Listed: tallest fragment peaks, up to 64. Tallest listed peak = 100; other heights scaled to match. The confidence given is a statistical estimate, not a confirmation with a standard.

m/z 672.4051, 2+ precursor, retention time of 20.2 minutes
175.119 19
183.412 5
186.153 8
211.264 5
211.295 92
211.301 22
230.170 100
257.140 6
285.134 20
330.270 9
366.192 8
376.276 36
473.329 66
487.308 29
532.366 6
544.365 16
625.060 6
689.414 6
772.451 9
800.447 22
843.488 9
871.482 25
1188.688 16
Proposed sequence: K[+229.1629]EANQAPK[+229.1629]
Reliability: weak, 60%
Runners-up: [+229.1629]-KEANQAPK[+229.1629] [very weak, 20%]; something else [very weak, 20%]
These differ only in where the modification sits.
Ions assigned for the leading candidate:
175.119 19 unassigned
183.412 5 unassigned
186.153 8 unassigned
211.264 5 unassigned
211.295 92 unassigned
211.301 22 unassigned
230.170 100 tag ion
257.140 6 unassigned
285.134 20 unassigned
330.270 9 a1
366.192 8 unassigned
376.276 36 y1
473.329 66 y2
487.308 29 b2
532.366 6 unassigned
544.365 16 y3
625.060 6 unassigned
689.414 6 unassigned
772.451 9 a5
800.447 22 b5
843.488 9 a6
871.482 25 b6
1188.688 16 unassigned

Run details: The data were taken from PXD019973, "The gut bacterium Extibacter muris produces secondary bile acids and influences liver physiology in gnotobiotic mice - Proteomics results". Sample species: Mus musculus. Sample details: material: liver. The peptides result from digestion with trypsin. Analysis was carried out on Q Exactive HF.